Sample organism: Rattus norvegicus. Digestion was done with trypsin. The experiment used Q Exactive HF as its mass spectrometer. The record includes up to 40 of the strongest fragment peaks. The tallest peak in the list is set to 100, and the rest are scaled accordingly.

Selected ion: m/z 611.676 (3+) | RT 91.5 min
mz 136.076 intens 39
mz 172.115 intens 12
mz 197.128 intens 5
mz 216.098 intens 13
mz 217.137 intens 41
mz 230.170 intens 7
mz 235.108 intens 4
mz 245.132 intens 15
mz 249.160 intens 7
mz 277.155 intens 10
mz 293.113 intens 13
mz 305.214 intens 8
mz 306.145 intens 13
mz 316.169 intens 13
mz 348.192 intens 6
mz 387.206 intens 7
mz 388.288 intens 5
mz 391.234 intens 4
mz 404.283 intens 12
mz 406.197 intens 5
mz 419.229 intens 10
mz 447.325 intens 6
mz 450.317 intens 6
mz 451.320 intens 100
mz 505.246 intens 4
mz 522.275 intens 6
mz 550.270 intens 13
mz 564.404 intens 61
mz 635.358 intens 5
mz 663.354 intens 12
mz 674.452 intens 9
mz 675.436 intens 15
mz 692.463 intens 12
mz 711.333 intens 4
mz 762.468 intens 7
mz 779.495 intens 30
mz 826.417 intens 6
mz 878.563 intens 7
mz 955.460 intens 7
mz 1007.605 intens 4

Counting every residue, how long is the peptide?
13 amino acid residues.

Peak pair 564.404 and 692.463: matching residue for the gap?
For a gap of 128.059, the match is glutamine (Q), with residue mass 128.059.

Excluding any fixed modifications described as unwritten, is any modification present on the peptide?
Yes (a TMTpro tag on K13).

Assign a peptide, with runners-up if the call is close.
{"MLAAYLYEVSQLK(tmtpro)": "99%"}

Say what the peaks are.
{"y1 +K(tmtpro)": 451.32, "y2 +L": 564.40, "y3 +Q": 692.46, "y4 +S": 779.50, "y5 +V": 878.56, "y6 +E": 1007.61, "b2 +ML": 245.13, "b3 +A": 316.17, "b4 +A": 387.21, "b5 +Y": 550.27, "b6 +L": 663.35, "b7 +Y": 826.42, "b8 +E": 955.46, "y3-H2O": 674.45, "y3-NH3": 675.44, "y4-NH3": 762.47, "a2": 217.14, "a5": 522.28, "a6": 635.36, "internal SQ": 216.10, "internal AY": 235.11, "internal YL-CO": 249.16, "internal YL": 277.16, "internal YE": 293.11, "internal AAY": 306.15, "internal AYL": 348.19, "internal LYE": 406.20, "internal LAAY": 419.23, "Y immonium": 136.08, "cleaved tag": 305.21}

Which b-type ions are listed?
b2, b3, b4, b5, b6, b7 and b8.

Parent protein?
Cytosolic non-specific dipeptidase (Cndp2, Q6Q0N1), residues 462 to 474; the same sequence is also encoded elsewhere (other genes: 1).